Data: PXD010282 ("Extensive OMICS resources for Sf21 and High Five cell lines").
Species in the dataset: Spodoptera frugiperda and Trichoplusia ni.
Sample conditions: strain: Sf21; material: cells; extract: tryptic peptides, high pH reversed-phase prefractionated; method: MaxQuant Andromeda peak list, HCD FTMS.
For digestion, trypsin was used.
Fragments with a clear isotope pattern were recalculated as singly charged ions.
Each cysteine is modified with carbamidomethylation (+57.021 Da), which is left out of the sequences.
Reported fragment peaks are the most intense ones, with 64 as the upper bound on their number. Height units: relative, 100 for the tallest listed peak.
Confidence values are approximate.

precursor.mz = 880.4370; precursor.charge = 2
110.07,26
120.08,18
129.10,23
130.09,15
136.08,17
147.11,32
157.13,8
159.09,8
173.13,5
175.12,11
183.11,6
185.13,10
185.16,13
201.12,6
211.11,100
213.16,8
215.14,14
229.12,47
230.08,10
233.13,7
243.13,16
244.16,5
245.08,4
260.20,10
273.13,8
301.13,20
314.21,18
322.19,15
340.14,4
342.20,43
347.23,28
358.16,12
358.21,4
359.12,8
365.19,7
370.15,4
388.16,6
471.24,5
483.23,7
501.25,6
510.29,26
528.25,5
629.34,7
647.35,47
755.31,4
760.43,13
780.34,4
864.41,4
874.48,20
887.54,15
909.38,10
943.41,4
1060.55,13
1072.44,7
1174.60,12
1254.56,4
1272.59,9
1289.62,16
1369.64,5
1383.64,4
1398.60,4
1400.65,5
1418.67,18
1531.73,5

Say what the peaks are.
147.11 → y1
260.20 → y2
347.23 → y3
510.29 → y4
647.35 → y5
760.43 → y6
874.48 → y7
1174.60 → y9
1289.62 → y10
1418.67 → y11
229.12 → b2
342.20 → b3
471.24 → b4
129.10 → y1-H2O
130.09 → y1-NH3
629.34 → y5-H2O
1272.59 → y10-NH3
1400.65 → y11-H2O
211.11 → b2-H2O
201.12 → a2
314.21 → a3
185.16 → int VI-CO
213.16 → int VI
215.14 → int IE-CO
230.08 → int DN
243.13 → int IE
245.08 → int ED
273.13 → int NW-CO
301.13 → int NW
358.16 → int IED
359.12 → int EDN
365.19 → int NIH
370.15 → int HYS-H2O
388.16 → int HYS
501.25 → int IHYS
528.25 → int NWNI
110.07 → H immonium
136.08 → Y immonium
159.09 → W immonium

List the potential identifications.
(ac)-SVIEDNWNIHYSLK
Estimated probability: 0.99

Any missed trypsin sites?
No missed sites.